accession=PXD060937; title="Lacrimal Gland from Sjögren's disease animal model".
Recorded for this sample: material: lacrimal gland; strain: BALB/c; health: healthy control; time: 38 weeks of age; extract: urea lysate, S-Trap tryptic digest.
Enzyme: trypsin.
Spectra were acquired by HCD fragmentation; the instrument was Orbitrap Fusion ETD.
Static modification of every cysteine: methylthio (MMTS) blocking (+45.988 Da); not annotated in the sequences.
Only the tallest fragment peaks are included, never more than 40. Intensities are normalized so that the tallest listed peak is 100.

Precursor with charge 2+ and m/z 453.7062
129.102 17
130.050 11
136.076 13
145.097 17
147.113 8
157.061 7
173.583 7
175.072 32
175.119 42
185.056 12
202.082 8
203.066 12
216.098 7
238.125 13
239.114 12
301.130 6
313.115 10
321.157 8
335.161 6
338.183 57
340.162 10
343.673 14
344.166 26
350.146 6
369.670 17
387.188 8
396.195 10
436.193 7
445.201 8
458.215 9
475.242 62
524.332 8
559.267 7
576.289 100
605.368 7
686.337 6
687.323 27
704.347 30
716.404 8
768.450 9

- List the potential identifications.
  DSQTHYR, probability 99%

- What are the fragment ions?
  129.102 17 ?
130.050 11 ?
136.076 13 imm Y
145.097 17 ?
147.113 8 ?
157.061 7 ?
173.583 7 ?
175.072 32 a2
175.119 42 y1
185.056 12 b2-H2O
202.082 8 ?
203.066 12 b2
216.098 7 int(SQ)
238.125 13 ?
239.114 12 int(TH)
301.130 6 int(HY)
313.115 10 b3-H2O
321.157 8 y2-NH3
335.161 6 ?
338.183 57 y2
340.162 10 ?
343.673 14 y5-H2O(2+)
344.166 26 y5-NH3(2+)
350.146 6 ?
369.670 17 ?
387.188 8 y6-H2O(2+)
396.195 10 y6(2+)
436.193 7 ?
445.201 8 ?
458.215 9 y3-NH3
475.242 62 y3
524.332 8 ?
559.267 7 y4-NH3
576.289 100 y4
605.368 7 ?
686.337 6 y5-H2O
687.323 27 y5-NH3
704.347 30 y5
716.404 8 ?
768.450 9 ?

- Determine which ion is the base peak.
  You are looking at y4 at m/z 576.289, which corresponds to the last 4 residues (THYR), charge 1+.

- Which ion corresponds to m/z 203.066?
  The peak at m/z 203.066 comes from b2, that is, the first 2 residues (DS), charge 1+.

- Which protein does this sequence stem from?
  Transmembrane emp24 domain-containing protein 3 (Tmed3, Q78IS1), residues 160 to 166.

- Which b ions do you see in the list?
  b2.